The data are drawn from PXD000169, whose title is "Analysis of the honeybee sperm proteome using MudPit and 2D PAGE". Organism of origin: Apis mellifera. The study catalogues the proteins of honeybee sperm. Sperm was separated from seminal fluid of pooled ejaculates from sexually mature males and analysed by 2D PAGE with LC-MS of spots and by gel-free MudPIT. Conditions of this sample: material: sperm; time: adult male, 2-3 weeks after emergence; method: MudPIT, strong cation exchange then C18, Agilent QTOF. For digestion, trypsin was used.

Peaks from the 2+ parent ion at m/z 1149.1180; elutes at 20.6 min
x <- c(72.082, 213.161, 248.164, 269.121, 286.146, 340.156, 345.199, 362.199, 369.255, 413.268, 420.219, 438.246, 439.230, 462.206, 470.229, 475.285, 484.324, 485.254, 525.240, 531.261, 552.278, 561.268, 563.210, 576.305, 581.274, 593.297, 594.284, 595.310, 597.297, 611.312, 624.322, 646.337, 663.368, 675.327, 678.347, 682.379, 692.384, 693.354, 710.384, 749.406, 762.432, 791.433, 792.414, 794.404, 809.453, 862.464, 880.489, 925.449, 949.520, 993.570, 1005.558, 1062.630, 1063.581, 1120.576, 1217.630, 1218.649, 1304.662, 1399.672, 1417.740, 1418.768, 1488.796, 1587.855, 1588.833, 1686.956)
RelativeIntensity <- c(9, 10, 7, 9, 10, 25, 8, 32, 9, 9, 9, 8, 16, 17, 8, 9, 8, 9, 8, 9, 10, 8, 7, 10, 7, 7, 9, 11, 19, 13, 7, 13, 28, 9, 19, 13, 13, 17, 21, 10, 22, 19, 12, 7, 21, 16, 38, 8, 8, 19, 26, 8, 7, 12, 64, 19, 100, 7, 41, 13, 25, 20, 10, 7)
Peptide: ITGPNQVVALSPDGSVVSTINTK
Estimated confidence: 99%
Lower-ranked matches: none
Elemental formula: C99H169N27O35
Monoisotopic mass: 2296.2274 Da
Matched intensity: 72%
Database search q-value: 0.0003
Annotation: 1304.662: y13, 1217.630: y12, 1417.740: y14, 880.489: b9, 362.199: y3, 663.368: y6, 1005.558: y10, 340.156: PNQ internal, 1488.796: y15, 762.432: y7, 809.453: b8, 710.384: b7, 1587.855: y16, 791.433: b8-H2O, 1218.649: y12 iso1, 993.570: b10, 693.354: b7-NH3, 439.230: PNQV internal, 862.464: b9-H2O, 692.384: b7-H2O, 646.337: y6-NH3, 682.379: a7, 611.312: b6, 792.414: b8-NH3, 1120.576: y11, 1588.833: y16 iso1, 552.278: y11-NH3^2, 269.121: GPN internal, 475.285: y4, 594.284: b6-NH3, 72.082: imm(V), 1063.581: b11-NH3, 1686.956: y17, 593.297: b6-H2O, 248.164: y2